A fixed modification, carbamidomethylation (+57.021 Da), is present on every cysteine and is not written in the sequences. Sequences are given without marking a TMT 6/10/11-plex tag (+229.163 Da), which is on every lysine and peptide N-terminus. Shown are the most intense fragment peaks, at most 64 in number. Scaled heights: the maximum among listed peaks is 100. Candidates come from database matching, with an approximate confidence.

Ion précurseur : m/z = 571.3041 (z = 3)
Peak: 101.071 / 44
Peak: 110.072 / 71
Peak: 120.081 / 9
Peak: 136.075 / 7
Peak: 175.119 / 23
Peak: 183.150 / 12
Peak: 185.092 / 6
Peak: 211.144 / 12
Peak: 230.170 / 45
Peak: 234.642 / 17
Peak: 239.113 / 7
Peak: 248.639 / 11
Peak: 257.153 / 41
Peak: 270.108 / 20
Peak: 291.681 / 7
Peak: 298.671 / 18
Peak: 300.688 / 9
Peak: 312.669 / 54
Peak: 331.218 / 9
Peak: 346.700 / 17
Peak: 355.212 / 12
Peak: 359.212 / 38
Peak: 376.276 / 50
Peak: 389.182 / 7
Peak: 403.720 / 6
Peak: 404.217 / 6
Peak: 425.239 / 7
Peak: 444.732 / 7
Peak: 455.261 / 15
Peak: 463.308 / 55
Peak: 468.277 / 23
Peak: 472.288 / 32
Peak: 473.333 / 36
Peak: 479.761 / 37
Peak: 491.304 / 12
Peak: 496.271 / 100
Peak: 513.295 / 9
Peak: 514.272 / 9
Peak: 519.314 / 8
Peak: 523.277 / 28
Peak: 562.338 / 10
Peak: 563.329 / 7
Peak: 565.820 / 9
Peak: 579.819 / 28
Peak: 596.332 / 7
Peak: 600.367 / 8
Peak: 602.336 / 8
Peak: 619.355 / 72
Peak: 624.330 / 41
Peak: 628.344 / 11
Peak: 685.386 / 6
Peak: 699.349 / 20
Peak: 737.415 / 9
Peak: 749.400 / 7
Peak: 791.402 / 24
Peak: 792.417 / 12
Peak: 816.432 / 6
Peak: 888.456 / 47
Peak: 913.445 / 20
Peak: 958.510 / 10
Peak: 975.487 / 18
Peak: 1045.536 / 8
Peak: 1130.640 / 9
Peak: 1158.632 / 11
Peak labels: 175.119: y1; 472.288: y4; 619.355: y5; 791.402: y7; 888.456: y8; 444.732: y8++; 975.487: y9; 359.212: b1; 496.271: b2; 248.639: b2++; 624.330: b3; 312.669: b3++; 737.415: b4; 455.261: y4-NH3; 403.720: b5-H2O++; 404.217: b5-NH3++; 331.218: a1; 468.277: a2; 596.332: a3; 185.092: int SP; 270.108: int PGD; 101.071: imm(Q); 110.072: imm(H); 120.081: imm(F); 230.170: whole tag
Match: EHQISPGDFPSLR (confidence 0.99)
Mods: only the fixed ones; Molecular formula: C73[13C]4H119N20[15N]O23; Error: +0.7 ppm; Intensity explained: 55%; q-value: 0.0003; Species: Homo sapiens; Measured neutral mass: 1710.890 Da

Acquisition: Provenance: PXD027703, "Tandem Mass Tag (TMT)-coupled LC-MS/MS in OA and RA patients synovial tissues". This sample is of Homo sapiens origin. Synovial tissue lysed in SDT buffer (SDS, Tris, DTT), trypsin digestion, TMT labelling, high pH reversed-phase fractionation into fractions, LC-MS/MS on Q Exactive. Sample details: run type: fraction series; material: synovial tissue; mixed groups: rheumatoid arthritis pools and osteoarthritis pools; extract: high pH reversed-phase peptide fraction. Digestion was done with trypsin. MS instrument: Q Exactive | fragmentation: HCD.